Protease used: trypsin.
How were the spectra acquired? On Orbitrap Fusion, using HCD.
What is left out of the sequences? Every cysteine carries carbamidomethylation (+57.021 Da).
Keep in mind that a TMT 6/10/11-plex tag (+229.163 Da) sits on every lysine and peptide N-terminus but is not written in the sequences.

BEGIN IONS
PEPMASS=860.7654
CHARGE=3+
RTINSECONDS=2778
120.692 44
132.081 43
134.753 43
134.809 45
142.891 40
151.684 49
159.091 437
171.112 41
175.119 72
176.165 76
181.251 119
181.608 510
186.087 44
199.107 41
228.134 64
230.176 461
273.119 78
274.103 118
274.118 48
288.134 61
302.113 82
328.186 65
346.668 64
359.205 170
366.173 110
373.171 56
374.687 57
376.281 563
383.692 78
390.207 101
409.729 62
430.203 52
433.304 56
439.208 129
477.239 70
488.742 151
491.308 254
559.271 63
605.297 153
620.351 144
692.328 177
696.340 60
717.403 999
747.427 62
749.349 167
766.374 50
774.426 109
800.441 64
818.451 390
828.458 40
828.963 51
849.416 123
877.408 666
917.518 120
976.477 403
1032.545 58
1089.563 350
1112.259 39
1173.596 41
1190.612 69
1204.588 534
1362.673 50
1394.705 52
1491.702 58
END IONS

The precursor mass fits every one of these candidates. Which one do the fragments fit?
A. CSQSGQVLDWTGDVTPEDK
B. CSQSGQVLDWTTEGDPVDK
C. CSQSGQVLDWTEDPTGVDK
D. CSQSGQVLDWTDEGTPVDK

Final answer: A, CSQSGQVLDWTGDVTPEDK. The number of matched b and y ions is 20 for A, 13 for B, 13 for C and 13 for D.

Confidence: 99%
Peak labels:
mz,ion
159.09,immonium W
171.11,internal-TP-CO
186.09,internal-GQ
199.11,internal-TP
228.13,internal-QV
273.12,internal-QSG
274.10,internal-TGD
274.12,internal-DW-CO
288.13,internal-WT
302.11,internal-DW
328.19,internal-VLD
359.21,y4 2+
373.17,internal-TGDV
376.28,y1
390.21,b1
409.73,y5 2+
477.24,b2
491.31,y2
605.30,b3
620.35,y3
692.33,b4
717.40,y4
749.35,b5
800.44,y5-H2O
818.45,y5
849.42,a6
877.41,b6
917.52,y6
976.48,b7
1032.55,y7
1089.56,b8
1173.60,y9-NH3
1190.61,y9
1204.59,b9
1491.70,b11